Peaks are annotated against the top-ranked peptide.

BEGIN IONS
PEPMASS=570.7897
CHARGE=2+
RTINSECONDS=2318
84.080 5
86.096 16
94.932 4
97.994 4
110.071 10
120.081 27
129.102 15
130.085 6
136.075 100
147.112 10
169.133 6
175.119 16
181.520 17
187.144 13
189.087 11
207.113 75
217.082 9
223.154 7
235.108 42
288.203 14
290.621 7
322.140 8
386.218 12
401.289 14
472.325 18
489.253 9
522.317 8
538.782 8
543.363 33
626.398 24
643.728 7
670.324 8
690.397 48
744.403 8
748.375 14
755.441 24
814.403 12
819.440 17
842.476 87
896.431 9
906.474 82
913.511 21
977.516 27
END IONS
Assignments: y1 +R (175.119), y2 +L (288.203), y3 +L (401.289), y4 +A (472.325), y5 +A (543.363), y6 +M(ox) (690.397), y7 +E (819.440), y8 +S (906.474), y9 +A (977.516), y9^2 (489.253), b2 +YA (235.108), b3 +S (322.140), y6-CH4SO (626.398), y7-CH4SO (755.441), y8-CH4SO (842.476), y9-CH4SO (913.511), a2 (207.113), int(SE-CO) (189.087), int(SE) (217.082), immonium L/I (86.096), immonium Y (136.075)
Suggested sequence: YASEM(ox)AALLR - 99%
Modified residues: oxidation on M5; Chemical formula: C49H81N13O16S; Monoisotopic mass: 1139.5645 Da; Mass error: +0.3 ppm; Matched intensity: 76%; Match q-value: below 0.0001; Observed mass: 1139.565 Da; Residues whose order the peaks leave open: none

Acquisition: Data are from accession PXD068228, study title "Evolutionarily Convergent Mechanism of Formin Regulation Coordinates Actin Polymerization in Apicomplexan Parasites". In terms of species, the sample is from Toxoplasma gondii ME49. Sample details: strain: ME49; extract: in-gel tryptic digest. Proteins were subjected to digestion with trypsin. Acquired on Orbitrap Eclipse.